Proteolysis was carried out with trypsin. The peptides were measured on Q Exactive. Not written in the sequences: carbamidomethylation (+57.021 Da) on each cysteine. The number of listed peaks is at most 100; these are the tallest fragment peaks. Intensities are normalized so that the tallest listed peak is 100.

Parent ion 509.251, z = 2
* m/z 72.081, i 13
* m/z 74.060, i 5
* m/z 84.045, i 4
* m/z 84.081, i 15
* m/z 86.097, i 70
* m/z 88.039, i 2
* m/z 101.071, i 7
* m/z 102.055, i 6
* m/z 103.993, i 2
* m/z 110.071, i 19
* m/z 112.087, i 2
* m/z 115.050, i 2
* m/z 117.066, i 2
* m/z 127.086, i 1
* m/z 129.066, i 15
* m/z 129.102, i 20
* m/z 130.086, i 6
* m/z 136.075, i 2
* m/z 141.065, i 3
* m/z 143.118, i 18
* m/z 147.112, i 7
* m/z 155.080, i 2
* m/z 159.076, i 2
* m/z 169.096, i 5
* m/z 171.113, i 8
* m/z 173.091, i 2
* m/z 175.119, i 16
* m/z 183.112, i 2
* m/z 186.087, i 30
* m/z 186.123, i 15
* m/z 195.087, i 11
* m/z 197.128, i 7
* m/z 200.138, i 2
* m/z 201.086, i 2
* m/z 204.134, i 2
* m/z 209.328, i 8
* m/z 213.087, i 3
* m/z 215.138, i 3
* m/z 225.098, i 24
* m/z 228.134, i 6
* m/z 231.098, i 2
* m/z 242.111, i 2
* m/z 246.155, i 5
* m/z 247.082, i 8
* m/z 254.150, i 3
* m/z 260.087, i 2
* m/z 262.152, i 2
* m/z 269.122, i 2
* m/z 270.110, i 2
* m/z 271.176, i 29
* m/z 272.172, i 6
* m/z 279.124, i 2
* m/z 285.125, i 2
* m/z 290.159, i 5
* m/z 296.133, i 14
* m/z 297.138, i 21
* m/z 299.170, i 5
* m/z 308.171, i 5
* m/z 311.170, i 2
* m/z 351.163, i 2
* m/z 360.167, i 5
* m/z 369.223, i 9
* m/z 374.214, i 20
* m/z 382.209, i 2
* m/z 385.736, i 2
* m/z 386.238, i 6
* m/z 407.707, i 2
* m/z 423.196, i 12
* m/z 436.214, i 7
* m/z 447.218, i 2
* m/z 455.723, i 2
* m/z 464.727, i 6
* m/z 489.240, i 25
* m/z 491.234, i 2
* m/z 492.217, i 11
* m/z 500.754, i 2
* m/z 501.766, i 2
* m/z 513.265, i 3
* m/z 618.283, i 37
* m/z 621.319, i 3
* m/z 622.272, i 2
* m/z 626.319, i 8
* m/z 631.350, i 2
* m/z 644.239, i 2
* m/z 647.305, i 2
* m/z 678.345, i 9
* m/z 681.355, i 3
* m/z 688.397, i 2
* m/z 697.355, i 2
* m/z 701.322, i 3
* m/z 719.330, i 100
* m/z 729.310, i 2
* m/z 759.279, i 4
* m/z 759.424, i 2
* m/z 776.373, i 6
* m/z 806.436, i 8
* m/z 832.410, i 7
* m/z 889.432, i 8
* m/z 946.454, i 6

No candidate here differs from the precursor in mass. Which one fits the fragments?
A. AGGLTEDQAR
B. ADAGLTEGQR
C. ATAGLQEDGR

A (AGGLTEDQAR). Matched b and y ions stand at 13 for A, 3 for B and 3 for C.

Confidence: near certain, 99%
Annotation:
m/z 175.119: y1
m/z 246.155: y2
m/z 374.214: y3
m/z 489.240: y4
m/z 618.283: y5
m/z 719.330: y6
m/z 360.167: y6++
m/z 832.410: y7
m/z 889.432: y8
m/z 946.454: y9
m/z 129.066: b2
m/z 186.087: b3
m/z 299.170: b4
m/z 701.322: y6-H2O
m/z 351.163: y6-H2O++
m/z 407.707: y7-H2O++
m/z 436.214: y8-H2O++
m/z 464.727: y9-H2O++
m/z 382.209: b5-H2O
m/z 101.071: a2
m/z 271.176: a4
m/z 115.050: GG internal
m/z 143.118: GL-CO internal
m/z 171.113: GL internal
m/z 197.128: LT-H2O internal
m/z 213.087: TE-H2O internal
m/z 215.138: LT internal
m/z 228.134: GGL internal
m/z 231.098: TE internal
m/z 74.060: immonium T
m/z 84.045: immonium E-H2O
m/z 86.097: immonium L/I
m/z 88.039: immonium D
m/z 102.055: immonium E
m/z 112.087: immonium R-NH3